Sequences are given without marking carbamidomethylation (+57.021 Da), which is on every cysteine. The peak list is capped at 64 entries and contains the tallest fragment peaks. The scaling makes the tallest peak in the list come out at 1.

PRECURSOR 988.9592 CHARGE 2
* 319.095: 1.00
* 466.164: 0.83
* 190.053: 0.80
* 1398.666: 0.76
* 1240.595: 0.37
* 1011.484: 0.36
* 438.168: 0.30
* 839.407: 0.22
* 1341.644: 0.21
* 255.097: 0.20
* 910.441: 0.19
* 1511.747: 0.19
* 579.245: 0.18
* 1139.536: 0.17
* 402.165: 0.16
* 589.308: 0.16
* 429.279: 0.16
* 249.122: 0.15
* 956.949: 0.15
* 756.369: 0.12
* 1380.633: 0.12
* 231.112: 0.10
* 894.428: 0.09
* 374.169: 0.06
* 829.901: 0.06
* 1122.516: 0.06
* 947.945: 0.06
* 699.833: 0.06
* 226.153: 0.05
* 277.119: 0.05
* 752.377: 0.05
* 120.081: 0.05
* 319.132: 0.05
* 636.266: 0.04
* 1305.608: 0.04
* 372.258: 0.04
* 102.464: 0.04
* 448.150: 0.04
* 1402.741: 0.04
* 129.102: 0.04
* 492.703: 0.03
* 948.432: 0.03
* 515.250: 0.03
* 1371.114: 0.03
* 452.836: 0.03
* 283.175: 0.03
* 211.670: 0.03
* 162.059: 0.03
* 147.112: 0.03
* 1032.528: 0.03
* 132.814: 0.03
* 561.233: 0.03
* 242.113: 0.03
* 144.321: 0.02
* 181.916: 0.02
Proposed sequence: (ac)-M(ox)EFLGTTQTASYCGPKK - almost certain, 99%
Formula: C85H133N21O29S2
Theoretical neutral mass: 1975.9020 Da
Species: Homo sapiens
What each peak is: y(1) = 147.112, y(3) = 372.258, y(4) = 429.279, y(5) = 589.308, y(6) = 752.377, y(7) = 839.407, y(8) = 910.441, y(9) = 1011.484, y(10) = 1139.536, y(11) = 1240.595, y(12) = 1341.644, y(13) = 1398.666, y(13)(2+) = 699.833, y(14) = 1511.747, y(14)(2+) = 756.369, y(15)(2+) = 829.901, y(16)(2+) = 894.428, b(1) = 190.053, b(2) = 319.095, b(3) = 466.164, b(4) = 579.245, b(5) = 636.266, y(1)-18 = 129.102, y(10)-17 = 1122.516, y(13)-18 = 1380.633, b(2)-64 = 255.097, b(3)-64 = 402.165, b(3)-18 = 448.150, b(4)-64 = 515.250, b(4)-18 = 561.233, a(1) = 162.059, a(3) = 438.168, precursor-64(2+) = 956.949, internal-PK = 226.153, internal-EF-28 = 249.122, internal-EF = 277.119, internal-GPK = 283.175, imm F = 120.081

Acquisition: Sample from Homo sapiens. Peptides were produced with trypsin as the protease. Which fragmentation method? HCD.